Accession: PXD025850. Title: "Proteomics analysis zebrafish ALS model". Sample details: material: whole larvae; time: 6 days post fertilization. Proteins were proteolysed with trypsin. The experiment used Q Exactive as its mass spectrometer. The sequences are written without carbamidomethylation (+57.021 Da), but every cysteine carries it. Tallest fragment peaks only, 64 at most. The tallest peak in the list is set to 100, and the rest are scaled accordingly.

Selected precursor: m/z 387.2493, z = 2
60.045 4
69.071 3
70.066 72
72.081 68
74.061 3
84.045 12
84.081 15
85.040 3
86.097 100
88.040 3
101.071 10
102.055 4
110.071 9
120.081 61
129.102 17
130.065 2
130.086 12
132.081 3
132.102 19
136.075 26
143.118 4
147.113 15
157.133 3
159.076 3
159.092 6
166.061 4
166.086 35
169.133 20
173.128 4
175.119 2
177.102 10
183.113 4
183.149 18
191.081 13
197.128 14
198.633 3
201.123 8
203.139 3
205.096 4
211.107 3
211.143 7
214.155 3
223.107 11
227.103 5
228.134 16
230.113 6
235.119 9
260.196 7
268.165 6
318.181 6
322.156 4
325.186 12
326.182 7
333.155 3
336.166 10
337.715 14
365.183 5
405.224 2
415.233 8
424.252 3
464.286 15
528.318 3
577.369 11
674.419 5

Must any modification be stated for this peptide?
No, none to report.

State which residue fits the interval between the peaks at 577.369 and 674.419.
Delta = 97.050; match: proline (P) (residue mass 97.053).

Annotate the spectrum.
70.066 P immonium, 72.081 V immonium, 84.081 K-NH3 immonium, 86.097 L/I immonium, 120.081 F immonium, 129.102 y1-H2O, 130.086 y1-NH3, 147.113 y1, 169.133 a2, 177.102 int(GF-CO), 183.149 int(PL-CO), 197.128 b2, 205.096 int(GF), 211.143 int(PL), 260.196 y2, 268.165 int(PLG), 318.181 int(LGF), 337.715 y6++, 415.233 int(PLGF), 464.286 y4, 528.318 int(PLGFI), 577.369 y5, 674.419 y6

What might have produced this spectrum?
VPLGFIK - 98%

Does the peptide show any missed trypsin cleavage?
None.